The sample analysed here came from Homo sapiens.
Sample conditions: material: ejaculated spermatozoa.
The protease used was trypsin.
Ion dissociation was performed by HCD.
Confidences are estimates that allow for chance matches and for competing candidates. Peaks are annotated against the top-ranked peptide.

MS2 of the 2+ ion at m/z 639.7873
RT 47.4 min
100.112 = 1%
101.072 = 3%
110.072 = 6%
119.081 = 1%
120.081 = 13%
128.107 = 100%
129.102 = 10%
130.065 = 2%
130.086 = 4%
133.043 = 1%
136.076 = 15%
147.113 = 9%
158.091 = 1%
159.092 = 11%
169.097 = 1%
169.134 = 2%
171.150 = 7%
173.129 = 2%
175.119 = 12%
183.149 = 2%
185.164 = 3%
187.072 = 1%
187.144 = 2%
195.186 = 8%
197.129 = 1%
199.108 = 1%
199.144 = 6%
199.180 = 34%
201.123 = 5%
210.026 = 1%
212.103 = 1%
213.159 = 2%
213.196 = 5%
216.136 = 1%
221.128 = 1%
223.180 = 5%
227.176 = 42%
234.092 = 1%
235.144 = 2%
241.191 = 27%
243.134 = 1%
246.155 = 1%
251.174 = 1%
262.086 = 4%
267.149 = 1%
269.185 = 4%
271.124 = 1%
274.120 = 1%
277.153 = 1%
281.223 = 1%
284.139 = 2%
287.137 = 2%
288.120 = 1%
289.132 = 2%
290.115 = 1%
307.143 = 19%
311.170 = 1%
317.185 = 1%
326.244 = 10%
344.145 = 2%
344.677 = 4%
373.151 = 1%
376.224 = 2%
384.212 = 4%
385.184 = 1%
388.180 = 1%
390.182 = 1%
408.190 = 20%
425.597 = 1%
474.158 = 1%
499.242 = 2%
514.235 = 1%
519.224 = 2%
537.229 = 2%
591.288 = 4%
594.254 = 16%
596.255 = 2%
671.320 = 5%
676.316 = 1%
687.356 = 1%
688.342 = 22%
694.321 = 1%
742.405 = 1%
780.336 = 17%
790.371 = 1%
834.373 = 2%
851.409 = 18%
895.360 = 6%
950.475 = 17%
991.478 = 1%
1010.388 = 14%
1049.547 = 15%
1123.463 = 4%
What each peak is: 147.11 [y1]; 307.14 [y2]; 408.19 [y3]; 537.23 [y4]; 594.25 [y5]; 780.34 [y6]; 895.36 [y7]; 1010.39 [y8]; 1123.46 [y9]; 269.19 [b2]; 384.21 [b3]; 499.24 [b4]; 129.10 [y1-H2O]; 130.09 [y1-NH3]; 289.13 [y2-H2O]; 290.12 [y2-NH3]; 390.18 [y3-H2O]; 519.22 [y4-H2O]; 251.17 [b2-H2O]; 128.11 [a1]; 241.19 [a2]; 187.07 [internal GE]; 234.09 [internal TC(cam)-CO]; 262.09 [internal TC(cam)]; 288.12 [internal GET]; 344.15 [internal LDD]; 373.15 [internal WGE]; 474.16 [internal DDWG]; 133.04 [immonium C(cam)]; 159.09 [immonium W]
Best hit: (ac)-ILDDWGETC(cam)K (prob. 99%)
Molecular formula: C55H83N13O20S
Precursor error: +0.2 ppm
Matched intensity: 48%
From protein: Mesencephalic astrocyte-derived neurotrophic factor (MANF, P55145)
Protein positions: 143-152
Precursor neutral mass: 1277.560 Da